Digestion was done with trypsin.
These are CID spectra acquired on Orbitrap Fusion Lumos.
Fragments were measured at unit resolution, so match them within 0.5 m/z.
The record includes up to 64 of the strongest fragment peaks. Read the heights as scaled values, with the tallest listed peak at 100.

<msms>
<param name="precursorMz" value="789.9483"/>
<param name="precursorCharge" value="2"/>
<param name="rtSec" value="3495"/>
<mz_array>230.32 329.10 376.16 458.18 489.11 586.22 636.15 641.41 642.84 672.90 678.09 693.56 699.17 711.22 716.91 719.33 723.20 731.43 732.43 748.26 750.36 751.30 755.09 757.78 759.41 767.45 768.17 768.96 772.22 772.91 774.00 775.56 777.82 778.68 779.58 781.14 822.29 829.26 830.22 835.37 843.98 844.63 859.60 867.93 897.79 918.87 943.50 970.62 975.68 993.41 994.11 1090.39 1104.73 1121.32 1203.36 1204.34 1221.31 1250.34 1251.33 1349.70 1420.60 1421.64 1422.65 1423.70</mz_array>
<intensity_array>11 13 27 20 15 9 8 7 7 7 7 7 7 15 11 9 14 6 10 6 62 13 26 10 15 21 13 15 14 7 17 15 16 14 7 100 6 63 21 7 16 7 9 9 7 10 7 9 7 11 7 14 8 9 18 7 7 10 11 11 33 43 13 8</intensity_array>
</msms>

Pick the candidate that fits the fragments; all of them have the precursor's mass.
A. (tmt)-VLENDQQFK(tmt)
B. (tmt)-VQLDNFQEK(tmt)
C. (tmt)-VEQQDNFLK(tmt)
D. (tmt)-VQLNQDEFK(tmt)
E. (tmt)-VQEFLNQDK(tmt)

The answer is C. In terms of matched b and y ions, the counts are 5 for A, 4 for B, 14 for C, 5 for D and 6 for E.

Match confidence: very high
Fragment matches:
m/z 376.16: y1
m/z 489.11: y2
m/z 750.36: y4
m/z 993.41: y6
m/z 329.10: b1
m/z 458.18: b2
m/z 586.22: b3
m/z 829.26: b5
m/z 943.50: b6
m/z 1090.39: b7
m/z 1203.36: b8
m/z 781.14: precursor-H2O^2+
m/z 751.30: y4 isotope
m/z 830.22: b5 isotope
m/z 1204.34: b8 isotope